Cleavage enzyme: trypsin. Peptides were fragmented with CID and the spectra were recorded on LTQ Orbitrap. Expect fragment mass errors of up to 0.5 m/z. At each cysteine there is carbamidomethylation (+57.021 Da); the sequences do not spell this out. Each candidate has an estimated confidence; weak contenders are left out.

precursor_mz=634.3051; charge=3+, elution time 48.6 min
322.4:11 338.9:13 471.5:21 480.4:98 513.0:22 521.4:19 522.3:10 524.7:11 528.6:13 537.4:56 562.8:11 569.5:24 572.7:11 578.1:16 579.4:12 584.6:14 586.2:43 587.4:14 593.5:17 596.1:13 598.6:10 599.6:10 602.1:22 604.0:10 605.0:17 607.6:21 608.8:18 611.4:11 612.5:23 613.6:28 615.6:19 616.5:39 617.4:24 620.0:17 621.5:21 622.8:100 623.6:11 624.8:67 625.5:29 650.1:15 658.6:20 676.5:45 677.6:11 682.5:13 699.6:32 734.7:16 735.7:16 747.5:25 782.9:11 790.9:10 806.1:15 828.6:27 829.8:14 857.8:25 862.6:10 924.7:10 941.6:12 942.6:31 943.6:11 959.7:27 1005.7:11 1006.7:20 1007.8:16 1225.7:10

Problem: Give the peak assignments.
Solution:
322.4	y_2
579.4	y_4
676.5	y_5
338.9	y_5(2+)
747.5	y_6
862.6	y_7
959.7	y_8
480.4	y_8(2+)
537.4	y_9(2+)
602.1	y_10(2+)
658.6	y_11(2+)
699.6	b_6
828.6	b_7
942.6	b_8
578.1	b_10(2+)
1225.7	b_11
613.6	b_11(2+)
682.5	b_6-NH3
677.6	y_5 isotope
829.8	b_7 isotope
943.6	b_8 isotope

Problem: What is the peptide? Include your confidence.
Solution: QENTIIENPDAPQEFR
Confidence: 99%